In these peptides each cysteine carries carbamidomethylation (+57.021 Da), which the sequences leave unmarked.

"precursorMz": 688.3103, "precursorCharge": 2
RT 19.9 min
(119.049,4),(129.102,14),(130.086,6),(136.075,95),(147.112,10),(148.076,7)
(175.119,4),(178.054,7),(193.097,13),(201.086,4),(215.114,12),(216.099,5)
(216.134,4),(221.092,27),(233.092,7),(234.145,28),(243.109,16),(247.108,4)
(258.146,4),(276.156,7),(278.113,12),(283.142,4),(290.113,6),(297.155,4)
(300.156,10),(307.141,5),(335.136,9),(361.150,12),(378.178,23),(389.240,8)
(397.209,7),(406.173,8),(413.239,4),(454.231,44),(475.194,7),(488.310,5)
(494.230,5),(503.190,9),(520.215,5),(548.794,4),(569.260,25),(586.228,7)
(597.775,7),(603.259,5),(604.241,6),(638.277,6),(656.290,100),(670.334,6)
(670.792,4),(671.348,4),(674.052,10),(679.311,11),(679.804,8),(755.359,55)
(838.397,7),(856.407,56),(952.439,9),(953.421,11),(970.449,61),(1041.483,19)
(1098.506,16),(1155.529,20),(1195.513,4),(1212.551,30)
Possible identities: {"YGGGANTVSDGYSK": "99%"}
Elemental formula: C58H86N16O23 | Calculated mass: 1374.6052 Da | Mass error: +0.6 ppm | Backbone bonds with an ion: 13 of 13 | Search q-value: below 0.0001 | From protein: Aquaporin PIP2-7 (PIP2-2, W0M6C5) | Residues: 156-169 | Neutral mass: 1374.606 Da | Order not shown by the fragments: none
Peak identities: 656.290 = y6, 136.075 = immonium Y, 970.449 = y9, 856.407 = y8, 755.359 = y7, 454.231 = y4, 1212.551 = y13, 234.145 = y2, 221.092 = b2, 569.260 = y5, 378.178 = a5, 1155.529 = y12, 1041.483 = y10, 243.109 = internal-GAN, 1098.506 = y11, 129.102 = y1-H2O, 193.097 = a2, 278.113 = b3, 679.311 = prec-H2O(2+), 953.421 = y9-NH3, 147.112 = y1, 503.190 = b6-NH3, 952.439 = y9-H2O, 335.136 = b4, 406.173 = b5, 679.804 = prec-NH3(2+), 838.397 = y8-H2O, 597.775 = y13-H2O(2+), 397.209 = y3, 604.241 = b7-NH3, 638.277 = y6-H2O, 130.086 = y1-NH3, 520.215 = b6, 216.099 = internal-NT, 603.259 = b7-H2O, 307.141 = a4, 216.134 = y2-H2O

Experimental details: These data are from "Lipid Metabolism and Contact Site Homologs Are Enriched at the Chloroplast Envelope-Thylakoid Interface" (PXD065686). The sample is from Lathyrus oleraceus. Conditions of this sample: material: chloroplast membrane fraction; extract: sucrose gradient membrane fraction, in-gel tryptic digest. Digested with trypsin. Instrument = Orbitrap Eclipse.